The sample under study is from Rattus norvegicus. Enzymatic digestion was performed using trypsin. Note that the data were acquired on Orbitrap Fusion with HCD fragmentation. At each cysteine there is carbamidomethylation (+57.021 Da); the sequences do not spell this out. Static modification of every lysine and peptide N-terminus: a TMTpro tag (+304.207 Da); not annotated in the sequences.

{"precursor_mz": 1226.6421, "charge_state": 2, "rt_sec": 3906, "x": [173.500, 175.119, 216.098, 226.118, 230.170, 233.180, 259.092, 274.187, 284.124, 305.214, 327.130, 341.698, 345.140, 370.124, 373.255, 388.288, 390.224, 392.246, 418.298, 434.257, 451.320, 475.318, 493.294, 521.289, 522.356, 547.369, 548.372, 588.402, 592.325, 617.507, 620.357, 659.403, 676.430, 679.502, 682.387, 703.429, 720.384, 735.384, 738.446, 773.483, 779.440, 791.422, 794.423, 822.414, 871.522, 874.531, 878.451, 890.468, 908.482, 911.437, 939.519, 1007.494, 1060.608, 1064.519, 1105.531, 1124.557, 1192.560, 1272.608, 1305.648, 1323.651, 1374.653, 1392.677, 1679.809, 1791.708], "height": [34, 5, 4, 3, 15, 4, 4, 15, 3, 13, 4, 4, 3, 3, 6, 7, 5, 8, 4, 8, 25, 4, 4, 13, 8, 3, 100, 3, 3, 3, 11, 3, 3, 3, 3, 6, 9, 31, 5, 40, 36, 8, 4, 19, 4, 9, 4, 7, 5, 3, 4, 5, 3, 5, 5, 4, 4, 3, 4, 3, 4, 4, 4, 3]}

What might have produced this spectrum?
SEVDSPGESLSWTPQPK
ID confidence: confident

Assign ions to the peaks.
| m/z | ion |
|---|---|
| 548.372 | y(2) |
| 773.483 | y(4) |
| 735.384 | b(4) |
| 451.320 | y(1) |
| 822.414 | b(5) |
| 305.214 | tag ion |
| 521.289 | b(2) |
| 620.357 | b(3) |
| 874.531 | y(5) |
| 392.246 | b(1) |
| 1105.531 | b(8) |
| 1392.677 | b(11) |
| 794.423 | a(5) |
| 1305.648 | b(10) |
| 493.294 | a(2) |
| 1192.560 | b(9) |
| 1679.809 | b(13) |
| 659.403 | y(3)-17 |
| 676.430 | y(3) |
| 1060.608 | y(6) |
| 284.124 | internal-PGE |
| 226.118 | internal-PQ |

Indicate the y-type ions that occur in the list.
y1, y2, y3, y4, y5 and y6.

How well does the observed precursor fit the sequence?
The theoretical value, m/z 1226.6462, yields a relative error of -3.3 ppm.

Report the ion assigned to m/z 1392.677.
For m/z 1392.677, the assignment is b(11): the first 11 residues (SEVDSPGESLS), charge 1+.

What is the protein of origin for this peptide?
KIAA1671 homolog (Kiaa1671, A0A0G2JZ88), residues 1704 to 1720.